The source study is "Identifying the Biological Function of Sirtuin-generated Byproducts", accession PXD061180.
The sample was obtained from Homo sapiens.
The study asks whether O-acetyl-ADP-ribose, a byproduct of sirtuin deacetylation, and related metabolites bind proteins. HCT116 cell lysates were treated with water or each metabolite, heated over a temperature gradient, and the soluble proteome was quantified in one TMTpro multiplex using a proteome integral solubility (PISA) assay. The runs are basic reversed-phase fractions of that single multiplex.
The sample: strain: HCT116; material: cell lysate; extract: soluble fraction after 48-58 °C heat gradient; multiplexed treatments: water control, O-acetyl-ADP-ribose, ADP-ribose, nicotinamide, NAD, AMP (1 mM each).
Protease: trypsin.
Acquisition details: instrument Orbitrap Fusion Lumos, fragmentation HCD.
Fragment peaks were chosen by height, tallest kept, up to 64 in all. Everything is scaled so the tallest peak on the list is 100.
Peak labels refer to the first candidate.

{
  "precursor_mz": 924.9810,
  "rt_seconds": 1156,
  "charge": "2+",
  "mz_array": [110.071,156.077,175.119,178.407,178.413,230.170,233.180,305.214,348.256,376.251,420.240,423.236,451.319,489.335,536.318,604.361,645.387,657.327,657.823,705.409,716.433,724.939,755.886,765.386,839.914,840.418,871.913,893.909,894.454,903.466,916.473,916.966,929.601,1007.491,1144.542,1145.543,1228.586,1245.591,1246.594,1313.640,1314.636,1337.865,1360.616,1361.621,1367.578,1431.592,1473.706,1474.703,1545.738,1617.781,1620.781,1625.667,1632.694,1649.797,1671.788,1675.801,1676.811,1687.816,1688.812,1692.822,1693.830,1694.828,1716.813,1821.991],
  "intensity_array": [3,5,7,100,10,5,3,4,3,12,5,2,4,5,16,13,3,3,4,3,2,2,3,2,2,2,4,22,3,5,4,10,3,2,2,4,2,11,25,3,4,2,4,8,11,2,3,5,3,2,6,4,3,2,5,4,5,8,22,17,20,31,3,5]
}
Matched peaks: immonium H = 110.071, y1 = 175.119, tag ion = 305.214, a1 = 348.256, b1 = 376.251, y3 = 423.236, b2 = 489.335, y4 = 536.318, b3 = 604.361, b9^2 = 657.327, b9^2 iso1 = 657.823, b4 = 705.409, y6 = 765.386, precursor-17^2 = 916.473, y8 = 1007.491, y9 = 1144.542, y10 = 1245.591, b9 = 1313.640, b9 iso1 = 1314.636, y11 = 1360.616, y12 = 1473.706, y12 iso1 = 1474.703
Match: [+304.2071]-AIDTHNQNDLTFR (prob. 0.99)
Modified residues: a TMTpro tag on the N-terminus
Calculated monoisotopic mass: 1847.9451 Da
Error: +1.3 ppm
Explained intensity: 23%
Cleavages seen: 9 of 12
Source protein: U6 snRNA (guanine-N(2))-methyltransferase THUMPD2 (THUMPD2, Q9BTF0)
Protein's organism: Homo sapiens
Residues whose order the peaks leave open: N6-Q7, N8-D9, T11-F12